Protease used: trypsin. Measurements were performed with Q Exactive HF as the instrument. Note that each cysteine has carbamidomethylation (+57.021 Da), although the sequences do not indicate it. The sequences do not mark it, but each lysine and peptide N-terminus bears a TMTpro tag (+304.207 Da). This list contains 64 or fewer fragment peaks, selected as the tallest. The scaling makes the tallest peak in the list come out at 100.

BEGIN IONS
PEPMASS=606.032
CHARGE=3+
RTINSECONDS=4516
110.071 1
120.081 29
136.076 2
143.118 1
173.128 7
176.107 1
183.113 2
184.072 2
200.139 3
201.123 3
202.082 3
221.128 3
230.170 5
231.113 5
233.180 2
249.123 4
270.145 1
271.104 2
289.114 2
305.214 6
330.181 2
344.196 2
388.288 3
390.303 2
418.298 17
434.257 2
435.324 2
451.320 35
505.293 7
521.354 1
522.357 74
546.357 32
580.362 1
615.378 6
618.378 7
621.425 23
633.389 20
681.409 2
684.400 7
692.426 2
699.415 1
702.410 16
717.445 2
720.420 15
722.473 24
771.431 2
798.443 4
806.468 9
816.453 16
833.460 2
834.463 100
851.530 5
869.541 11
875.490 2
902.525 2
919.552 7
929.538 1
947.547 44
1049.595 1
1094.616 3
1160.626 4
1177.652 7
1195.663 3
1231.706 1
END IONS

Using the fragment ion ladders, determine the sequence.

The precursor at m/z 606.032 with charge 3+ has a neutral mass of 1815.074 Da.

Reading the y ions from the C-terminus, with water plus a proton (19.018) as the start:
y1 451.320: +432.302 = K(+304.21)
y2 522.357: +71.037 = A
y3 621.425: +99.068 = V
y4 722.473: +101.048 = T
y5 869.541: +147.068 = F
Between the last y ion and the whole peptide (MH+): 946.54 = an unresolved gap

Take a proton (1.007) as the start and read the b series from the N-terminus:
b1 418.298: +417.291 = L/I with the terminal +304.21
b2 546.357: +128.059 = Q
b3 633.389: +87.032 = S
b4 720.420: +87.031 = S
b5 834.463: +114.043 = N
b6 947.547: +113.084 = L/I
b7 1094.616: +147.069 = F
b8 1195.663: +101.047 = T
Spacing between the final b ion and MH+ minus water: 602.41 = an unresolved gap

LQSSNIFTVAK, calculated mass 1815.075 Da, is the peptide that was matched. These steps cannot tell L from I.

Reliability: firm
Fragment ions:
mz,ion
120.08,F immonium
173.13,int. TV-CO
183.11,int. TV-H2O
184.07,int. SN-H2O
201.12,int. TV
202.08,int. SN
221.13,int. FT-CO
231.11,int. FT-H2O
249.12,int. FT
271.10,int. SSN-H2O
289.11,int. SSN
305.21,cleaved tag
390.30,a1
418.30,b1
451.32,y1
522.36,y2
546.36,b2
615.38,b3-H2O
621.43,y3
633.39,b3
692.43,a4
702.41,b4-H2O
720.42,b4
722.47,y4
806.47,a5
816.45,b5-H2O
834.46,b5
851.53,y5-H2O
869.54,y5
919.55,a6
929.54,b6-H2O
947.55,b6
1094.62,b7
1177.65,b8-H2O
1195.66,b8
Likely also present: EAIVSQAEEAIVGHTEK [z=4] - b2 505.29, y2 580.36, b3 618.38, y3 681.41, b4 717.45, y5 875.49